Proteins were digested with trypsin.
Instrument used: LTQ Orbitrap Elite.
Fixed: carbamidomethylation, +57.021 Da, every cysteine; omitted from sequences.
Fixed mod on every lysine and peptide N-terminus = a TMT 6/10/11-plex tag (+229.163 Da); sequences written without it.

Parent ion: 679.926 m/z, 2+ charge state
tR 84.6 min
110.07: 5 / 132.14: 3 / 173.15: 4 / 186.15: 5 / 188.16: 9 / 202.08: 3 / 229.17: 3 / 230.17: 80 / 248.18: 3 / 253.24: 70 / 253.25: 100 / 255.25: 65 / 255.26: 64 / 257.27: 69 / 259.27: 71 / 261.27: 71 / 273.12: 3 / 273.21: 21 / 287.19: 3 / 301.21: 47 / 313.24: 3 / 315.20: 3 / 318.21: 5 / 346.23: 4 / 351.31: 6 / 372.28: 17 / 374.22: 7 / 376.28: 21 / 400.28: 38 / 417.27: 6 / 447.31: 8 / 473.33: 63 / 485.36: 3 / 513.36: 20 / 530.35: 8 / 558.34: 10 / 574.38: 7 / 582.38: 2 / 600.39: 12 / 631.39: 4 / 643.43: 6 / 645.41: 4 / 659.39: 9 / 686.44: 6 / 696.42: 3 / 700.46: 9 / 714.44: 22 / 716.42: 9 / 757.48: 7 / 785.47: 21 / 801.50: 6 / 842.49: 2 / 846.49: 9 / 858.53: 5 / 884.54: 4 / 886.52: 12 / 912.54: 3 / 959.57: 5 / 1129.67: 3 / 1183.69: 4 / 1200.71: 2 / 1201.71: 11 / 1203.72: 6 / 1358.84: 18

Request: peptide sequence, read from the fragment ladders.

At charge 2+, a precursor m/z of 679.926 gives a neutral mass of 1357.837 Da.

y ladder from the C-terminus, baseline water + proton = 19.018:
y1 376.28: +357.26 = K(+229.16)
y2 473.33: +97.05 = P
y3 574.38: +101.05 = T
y4 645.41: +71.03 = A
y6 846.49: +201.08 = perhaps N + S (order unknown)
y7 959.57: +113.08 = L/I
Subtract the last y ion from the whole peptide (MH+): 399.27 = perhaps A + V, or G + L/I, after taking off the terminal +229.16 (order unknown)

b series, read from the N-terminus, starting from a proton (1.007):
b1 301.21: +300.20 = A with the terminal +229.16
b2 400.28: +99.07 = V
b3 513.36: +113.08 = L/I
b4 600.39: +87.03 = S
b5 714.44: +114.05 = N
b6 785.47: +71.03 = A
b7 886.52: +101.05 = T
MH+ - H2O - last b ion: 454.31 = perhaps K(+229.16) + P (order unknown)

Answer: the peptide is AVLSNATPK, with calculated mass 1357.833 Da. Telling L from I takes more than these masses.

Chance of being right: 0.99
Peaks accounted for: cleaved tag at 230.17; y2 at 473.33; b1 at 301.21; b2 at 400.28; b5 at 714.44; y1 at 376.28; b6 at 785.47; a1 at 273.21; b3 at 513.36; parent at 1358.84; a2 at 372.28; b7 at 886.52; b4 at 600.39; y6 at 846.49; y3 at 574.38; a6 at 757.48; a5 at 686.44; a7 at 858.53; y7 at 959.57; y4 at 645.41; a3 at 485.36; b5-H2O at 696.42; SNA internal at 273.12; b4-H2O at 582.38